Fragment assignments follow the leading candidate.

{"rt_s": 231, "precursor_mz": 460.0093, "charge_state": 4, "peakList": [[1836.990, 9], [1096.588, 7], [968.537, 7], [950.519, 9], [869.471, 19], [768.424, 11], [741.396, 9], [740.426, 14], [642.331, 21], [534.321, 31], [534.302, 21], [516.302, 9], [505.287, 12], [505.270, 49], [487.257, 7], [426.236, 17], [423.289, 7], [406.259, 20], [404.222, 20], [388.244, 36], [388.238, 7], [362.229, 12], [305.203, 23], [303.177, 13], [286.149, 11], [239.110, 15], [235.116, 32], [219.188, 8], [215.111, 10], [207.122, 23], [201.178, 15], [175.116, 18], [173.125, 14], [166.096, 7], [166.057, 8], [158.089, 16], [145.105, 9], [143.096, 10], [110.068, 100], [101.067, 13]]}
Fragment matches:
y1-NH3: 158.089
y1: 175.116
internal-PH-CO: 207.122
y2-NH3: 215.111
internal-PH: 235.116
y3-NH3: 286.149
y3: 303.177
y4: 404.222
b1: 406.259
b5-H2O^2+: 426.236
y5-H2O: 487.257
y5: 505.270
b2-H2O: 516.302
b2: 534.321
y6: 642.331
a4: 740.426
y7: 741.396
b4: 768.424
b5: 869.471
b6-H2O: 950.519
b6: 968.537
b7: 1096.588
precursor: 1836.990
Proposed sequence: (+304.21)-TQPHTVQVHTTAGR (0.99)
Mods: an iTRAQ 8-plex tag on the N-terminus; Molecular formula: C71[13C]7H129N26[15N]O24; Monoisotopic mass: 1835.9909 Da; Precursor mass error: +9.3 ppm; Backbone bonds with an ion: 11 of 13; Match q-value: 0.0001; Order not shown by the fragments: P3-H4, A12-G13

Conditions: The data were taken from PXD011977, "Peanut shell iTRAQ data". Taxon: Arachis hypogaea. Conditions of this sample: run type: fraction series; material: shell; extract: high-pH reversed-phase peptide fraction; itraq channels: mixed treatment conditions. The peptides result from digestion with trypsin. The mass spectrometer used for acquisition was TripleTOF 5600.